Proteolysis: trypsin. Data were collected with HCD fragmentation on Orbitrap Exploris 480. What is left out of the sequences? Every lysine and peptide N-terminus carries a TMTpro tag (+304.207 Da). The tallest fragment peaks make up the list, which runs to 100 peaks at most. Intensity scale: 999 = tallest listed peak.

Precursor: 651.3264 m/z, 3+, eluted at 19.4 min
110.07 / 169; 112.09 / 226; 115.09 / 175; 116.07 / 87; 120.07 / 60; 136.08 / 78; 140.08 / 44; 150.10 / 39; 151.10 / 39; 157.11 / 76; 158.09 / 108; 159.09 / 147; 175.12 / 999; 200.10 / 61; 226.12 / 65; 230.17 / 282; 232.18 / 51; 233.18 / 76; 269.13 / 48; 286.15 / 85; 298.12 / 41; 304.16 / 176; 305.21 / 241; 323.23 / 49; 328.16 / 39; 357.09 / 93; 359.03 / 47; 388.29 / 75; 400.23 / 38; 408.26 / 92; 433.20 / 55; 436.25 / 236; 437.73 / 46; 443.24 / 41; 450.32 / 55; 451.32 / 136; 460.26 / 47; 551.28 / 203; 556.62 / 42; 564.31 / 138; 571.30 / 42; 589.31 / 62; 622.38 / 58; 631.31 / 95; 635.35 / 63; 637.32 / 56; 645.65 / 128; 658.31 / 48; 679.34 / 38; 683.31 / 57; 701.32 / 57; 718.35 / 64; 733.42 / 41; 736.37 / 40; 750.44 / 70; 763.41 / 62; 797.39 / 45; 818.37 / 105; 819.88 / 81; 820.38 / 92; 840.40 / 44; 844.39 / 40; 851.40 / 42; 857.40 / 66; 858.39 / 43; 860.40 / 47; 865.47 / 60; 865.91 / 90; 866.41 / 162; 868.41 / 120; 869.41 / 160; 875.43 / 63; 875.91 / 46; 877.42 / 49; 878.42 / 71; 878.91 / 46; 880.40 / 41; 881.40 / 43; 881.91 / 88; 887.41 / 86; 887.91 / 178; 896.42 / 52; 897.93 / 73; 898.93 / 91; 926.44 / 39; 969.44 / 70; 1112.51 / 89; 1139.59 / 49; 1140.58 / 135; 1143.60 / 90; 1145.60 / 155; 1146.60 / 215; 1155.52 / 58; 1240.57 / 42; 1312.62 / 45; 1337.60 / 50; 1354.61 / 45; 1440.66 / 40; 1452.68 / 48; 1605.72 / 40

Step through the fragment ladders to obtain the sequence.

The precursor, m/z 651.3264 with charge state 3+, has neutral mass 1950.957 Da.

For the y series, read from the C-terminus and start from water plus a proton (19.018):
y1 175.12: +156.10 = R
y2 304.16: +129.04 = E
y3 460.26: +156.10 = R
y4 589.31: +129.05 = E
y5 718.35: +129.04 = E
From the end of the y ladder to the whole peptide (MH+): 1233.61 = an unread stretch

From the N-terminus, the b series, with one proton (1.007) as its origin:
b1 436.25: +435.24 = M with the terminal +304.21
b2 564.31: +128.06 = Q
b3 635.35: +71.04 = A
b4 763.41: +128.06 = Q

Given the precursor mass, the b ion at 763.41 and the y ion at 718.35 break bonds that are 471.21 apart: an unread stretch

From these steps alone: MQAQ[gap 471.21]EERER.

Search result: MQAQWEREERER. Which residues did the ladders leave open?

471.21 Da is WER, whose residues add up to 471.223.
The whole peptide comes to 1950.965 Da, against 1950.957 measured.

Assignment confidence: 99%
Fragment annotation: imm(R-NH3) (112.09); y1-H2O (157.11); y1-NH3 (158.09); imm(W) (159.09); y1 (175.12); y2-H2O (286.15); y2 (304.16); tag ion (305.21); int. QAQ (328.16); a1 (408.26); b1 (436.25); y6 2+ (437.73); y3-NH3 (443.24); y3 (460.26); b2 (564.31); y4-H2O (571.30); y4 (589.31); b3 (635.35); precursor-NH3 3+ (645.65); y5-NH3 (701.32); y5 (718.35); b4 (763.41)